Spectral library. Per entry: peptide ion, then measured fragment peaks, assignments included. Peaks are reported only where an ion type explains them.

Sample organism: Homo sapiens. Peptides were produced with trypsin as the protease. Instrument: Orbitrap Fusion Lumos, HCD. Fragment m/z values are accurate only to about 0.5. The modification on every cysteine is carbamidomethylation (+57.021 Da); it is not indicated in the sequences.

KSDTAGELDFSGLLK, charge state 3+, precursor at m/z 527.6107
147.07 12 y1
187.13 19 y3²⁺
260.15 21 y2
414.20 17 b4-H2O
430.32 26 y4
432.22 12 b4
503.19 18 b5
517.34 50 y5
560.20 24 b6
561.27 12 b6 M+1
661.36 12 b13²⁺
664.41 64 y6
665.40 19 y6 M+1
689.29 100 b7
690.33 33 b7 M+1
779.39 94 y7
780.38 45 y7 M+1
892.48 22 y8
917.36 24 b9
Confidence: 0.99